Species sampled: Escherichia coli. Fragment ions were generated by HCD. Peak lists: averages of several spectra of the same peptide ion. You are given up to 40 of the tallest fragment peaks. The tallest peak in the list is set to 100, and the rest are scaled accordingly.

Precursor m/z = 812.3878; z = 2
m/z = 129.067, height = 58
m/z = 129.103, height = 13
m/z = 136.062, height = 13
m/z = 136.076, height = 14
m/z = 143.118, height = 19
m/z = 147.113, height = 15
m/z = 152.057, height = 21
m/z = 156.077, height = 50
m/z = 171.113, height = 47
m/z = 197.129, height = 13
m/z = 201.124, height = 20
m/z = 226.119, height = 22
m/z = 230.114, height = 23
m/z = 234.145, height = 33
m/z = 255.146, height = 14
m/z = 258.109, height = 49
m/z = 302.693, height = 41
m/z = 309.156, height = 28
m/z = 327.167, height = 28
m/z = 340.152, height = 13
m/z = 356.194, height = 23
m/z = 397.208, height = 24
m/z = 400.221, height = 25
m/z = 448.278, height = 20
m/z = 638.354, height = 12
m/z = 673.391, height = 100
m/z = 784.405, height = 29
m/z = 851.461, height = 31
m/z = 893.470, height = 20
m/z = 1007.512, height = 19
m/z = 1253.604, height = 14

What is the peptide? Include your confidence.
* GAELDMNGYPQTISK | 99%

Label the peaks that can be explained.
673.391 [y6], 129.067 [b2], 258.109 [b3], 234.145 [y2], 309.156 [internal-PQT-H2O], 327.167 [internal-PQT], 230.114 [a3], 226.119 [internal-PQ], 893.470 [y8], 201.124 [internal-IS], 448.278 [y4], 1007.512 [y9], 147.113 [y1], 136.076 [Imm-Y], 129.103 [y1-H2O]

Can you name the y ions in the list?
y1, y2, y4, y6, y8 and y9.

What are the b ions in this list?
b2 and b3.

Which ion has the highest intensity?
m/z 673.391: y6, the last 6 residues (PQTISK), charge 1+.